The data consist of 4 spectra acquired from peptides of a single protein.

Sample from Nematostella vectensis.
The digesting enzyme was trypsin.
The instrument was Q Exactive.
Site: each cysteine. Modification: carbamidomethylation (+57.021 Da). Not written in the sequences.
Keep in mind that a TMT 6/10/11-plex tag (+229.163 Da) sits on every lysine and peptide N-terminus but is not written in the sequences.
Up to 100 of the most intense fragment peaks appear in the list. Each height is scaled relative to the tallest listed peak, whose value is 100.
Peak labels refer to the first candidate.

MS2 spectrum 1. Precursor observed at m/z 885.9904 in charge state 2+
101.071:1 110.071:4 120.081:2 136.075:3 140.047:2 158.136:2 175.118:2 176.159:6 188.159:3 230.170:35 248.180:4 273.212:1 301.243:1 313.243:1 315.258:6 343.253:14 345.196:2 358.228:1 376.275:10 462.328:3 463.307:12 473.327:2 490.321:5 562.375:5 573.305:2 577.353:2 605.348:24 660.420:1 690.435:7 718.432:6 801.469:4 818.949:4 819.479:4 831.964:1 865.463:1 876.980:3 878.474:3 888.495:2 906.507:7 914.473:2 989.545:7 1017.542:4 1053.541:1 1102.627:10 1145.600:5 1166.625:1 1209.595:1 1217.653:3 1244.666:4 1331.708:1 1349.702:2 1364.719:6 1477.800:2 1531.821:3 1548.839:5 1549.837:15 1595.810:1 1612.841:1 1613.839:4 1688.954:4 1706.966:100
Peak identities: 376.275 -> y1, 463.307 -> y2, 562.375 -> y3, 690.435 -> y4, 819.479 -> y5, 906.507 -> y6, 1053.541 -> y7, 1166.625 -> y8, 343.253 -> b1, 490.321 -> b2, 605.348 -> b3, 718.432 -> b4, 865.463 -> b5, 1209.595 -> b8, 801.469 -> y5-18, 888.495 -> y6-18, 989.545 -> y7-64, 1102.627 -> y8-64, 1217.653 -> y9-64, 1364.719 -> y10-64, 1017.542 -> b7-64, 1145.600 -> b8-64, 1244.666 -> b9-64, 1331.708 -> b10-64, 315.258 -> a1, 462.328 -> a2, 577.353 -> a3, 876.980 -> prec-18^2+, 101.071 -> Q immonium, 120.081 -> F immonium, 230.170 -> whole tag
Shortlist:
1. LFDLM[Oxidation]SEQVSK (99%)

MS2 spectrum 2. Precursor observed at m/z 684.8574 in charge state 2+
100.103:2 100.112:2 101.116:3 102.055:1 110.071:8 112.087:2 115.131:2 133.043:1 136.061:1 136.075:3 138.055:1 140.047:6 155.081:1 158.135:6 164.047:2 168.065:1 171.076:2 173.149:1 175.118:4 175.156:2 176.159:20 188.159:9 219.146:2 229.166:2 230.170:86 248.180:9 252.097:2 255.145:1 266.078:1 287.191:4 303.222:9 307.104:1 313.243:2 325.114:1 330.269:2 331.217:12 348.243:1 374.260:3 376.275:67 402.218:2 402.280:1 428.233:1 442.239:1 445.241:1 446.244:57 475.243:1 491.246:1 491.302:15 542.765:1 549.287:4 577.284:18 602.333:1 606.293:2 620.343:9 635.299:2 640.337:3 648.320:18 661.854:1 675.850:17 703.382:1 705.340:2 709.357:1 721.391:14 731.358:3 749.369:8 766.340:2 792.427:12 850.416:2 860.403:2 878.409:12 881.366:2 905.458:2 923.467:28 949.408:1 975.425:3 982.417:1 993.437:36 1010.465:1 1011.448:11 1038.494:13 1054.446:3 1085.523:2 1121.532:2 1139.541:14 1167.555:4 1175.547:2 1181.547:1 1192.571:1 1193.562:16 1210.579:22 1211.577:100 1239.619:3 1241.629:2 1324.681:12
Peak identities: 376.275 -> y1, 491.302 -> y2, 620.343 -> y3, 721.391 -> y4, 792.427 -> y5, 923.467 -> y6, 1038.494 -> y7, 331.217 -> b1, 446.244 -> b2, 577.284 -> b3, 648.320 -> b4, 749.369 -> b5, 878.409 -> b6, 993.437 -> b7, 602.333 -> y3-18, 703.382 -> y4-18, 905.458 -> y6-18, 428.233 -> b2-18, 731.358 -> b5-18, 860.403 -> b6-18, 975.425 -> b7-18, 303.222 -> a1, 549.287 -> a3, 850.416 -> a6, 675.850 -> prec-18^2+, 102.055 -> E immonium, 230.170 -> whole tag
Shortlist:
1. TDMATEDK (99%)

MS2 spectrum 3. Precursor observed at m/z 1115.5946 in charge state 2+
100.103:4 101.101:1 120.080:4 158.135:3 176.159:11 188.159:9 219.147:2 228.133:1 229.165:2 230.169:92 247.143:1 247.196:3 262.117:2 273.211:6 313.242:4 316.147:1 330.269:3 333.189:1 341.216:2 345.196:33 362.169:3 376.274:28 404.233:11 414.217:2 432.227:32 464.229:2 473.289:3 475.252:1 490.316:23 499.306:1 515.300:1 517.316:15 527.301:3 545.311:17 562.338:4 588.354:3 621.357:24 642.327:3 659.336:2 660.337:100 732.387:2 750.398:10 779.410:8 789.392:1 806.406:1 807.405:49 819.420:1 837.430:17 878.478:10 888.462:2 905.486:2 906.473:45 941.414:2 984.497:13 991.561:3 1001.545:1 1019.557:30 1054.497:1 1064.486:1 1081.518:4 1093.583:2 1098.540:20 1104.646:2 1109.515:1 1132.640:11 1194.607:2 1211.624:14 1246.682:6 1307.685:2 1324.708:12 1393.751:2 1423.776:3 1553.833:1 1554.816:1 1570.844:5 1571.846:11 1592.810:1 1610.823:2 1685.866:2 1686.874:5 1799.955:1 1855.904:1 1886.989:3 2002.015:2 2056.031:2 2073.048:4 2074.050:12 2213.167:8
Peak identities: 376.274 -> y1, 490.316 -> y2, 621.357 -> y3, 750.398 -> y4, 837.430 -> y5, 984.497 -> y6, 1098.540 -> y7, 1211.624 -> y8, 1324.708 -> y9, 1423.776 -> y10, 1570.844 -> y11, 1685.866 -> y12, 345.196 -> b1, 432.227 -> b2, 545.311 -> b3, 660.337 -> b4, 807.405 -> b5, 906.473 -> b6, 1019.557 -> b7, 1132.640 -> b8, 1246.682 -> b9, 1393.751 -> b10, 473.289 -> y2-17, 732.387 -> y4-18, 819.420 -> y5-18, 1081.518 -> y7-17, 1194.607 -> y8-17, 1307.685 -> y9-17, 414.217 -> b2-18, 527.301 -> b3-18, 642.327 -> b4-18, 789.392 -> b5-18, 888.462 -> b6-18, 1001.545 -> b7-18, 1592.810 -> b12-17, 404.233 -> a2, 517.316 -> a3, 779.410 -> a5, 878.478 -> a6, 991.561 -> a7, 1104.646 -> a8, 219.147 -> internal FV-28, 228.133 -> internal LN, 247.143 -> internal FV, 262.117 -> internal NF, 316.147 -> internal SID, 341.216 -> internal LLN, 362.169 -> internal DFV, 475.252 -> internal IDFV, 120.080 -> F immonium, 230.169 -> whole tag
Shortlist:
1. DSIDFVLLNFSEMNK (99%)

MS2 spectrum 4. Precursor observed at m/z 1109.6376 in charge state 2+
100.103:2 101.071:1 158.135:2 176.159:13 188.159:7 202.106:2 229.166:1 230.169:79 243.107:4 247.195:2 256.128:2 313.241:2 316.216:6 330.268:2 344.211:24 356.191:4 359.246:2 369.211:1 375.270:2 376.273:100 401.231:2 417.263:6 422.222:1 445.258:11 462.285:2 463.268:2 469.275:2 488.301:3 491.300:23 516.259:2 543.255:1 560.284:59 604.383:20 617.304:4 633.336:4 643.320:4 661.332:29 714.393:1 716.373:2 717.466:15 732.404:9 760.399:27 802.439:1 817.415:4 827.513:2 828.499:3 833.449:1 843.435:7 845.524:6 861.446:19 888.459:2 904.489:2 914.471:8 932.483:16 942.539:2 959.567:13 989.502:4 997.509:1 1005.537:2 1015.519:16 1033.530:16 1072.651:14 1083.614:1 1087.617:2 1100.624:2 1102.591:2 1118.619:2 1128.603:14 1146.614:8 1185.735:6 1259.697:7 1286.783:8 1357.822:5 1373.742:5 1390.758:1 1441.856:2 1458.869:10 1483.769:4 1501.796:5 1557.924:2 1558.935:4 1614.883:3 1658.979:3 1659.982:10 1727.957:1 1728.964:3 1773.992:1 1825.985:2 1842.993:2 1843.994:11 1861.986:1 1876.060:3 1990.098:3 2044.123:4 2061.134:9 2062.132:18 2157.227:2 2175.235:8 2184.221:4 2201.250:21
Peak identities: 376.273 -> y1, 491.300 -> y2, 604.383 -> y3, 717.466 -> y4, 845.524 -> y5, 959.567 -> y6, 1072.651 -> y7, 1185.735 -> y8, 1286.783 -> y9, 1357.822 -> y10, 1458.869 -> y11, 1557.924 -> y12, 1658.979 -> y13, 1773.992 -> y14, 344.211 -> b1, 445.258 -> b2, 560.284 -> b3, 661.332 -> b4, 760.399 -> b5, 861.446 -> b6, 932.483 -> b7, 1033.530 -> b8, 1146.614 -> b9, 1259.697 -> b10, 1373.742 -> b11, 1501.796 -> b12, 1614.883 -> b13, 1727.957 -> b14, 1842.993 -> b15, 359.246 -> y1-17, 827.513 -> y5-18, 828.499 -> y5-17, 942.539 -> y6-17, 543.255 -> b3-17, 643.320 -> b4-18, 843.435 -> b6-18, 914.471 -> b7-18, 1015.519 -> b8-18, 1128.603 -> b9-18, 316.216 -> a1, 417.263 -> a2, 633.336 -> a4, 732.404 -> a5, 833.449 -> a6, 904.489 -> a7, 1005.537 -> a8, 1118.619 -> a9, 1100.624 -> prec-18^2+, 243.107 -> internal NQ, 356.191 -> internal LNQ, 469.275 -> internal ILNQ, 101.071 -> Q immonium, 230.169 -> whole tag, 1728.964 -> b14 isotope
Shortlist:
1. NTDTVTATILNQLLDK (99%)

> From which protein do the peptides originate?
Vacuolar protein sorting-associated protein 35 (NEMVEDRAFT_v1g161846, A7RRD4).

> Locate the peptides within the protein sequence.
DSIDFVLLNFSEMNK (151-165), LFDLMSEQVSK (296-306), TDMATEDK (312-319), NTDTVTATILNQLLDK (706-721).

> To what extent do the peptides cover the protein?
7% of the sequence (50 out of 768 residues).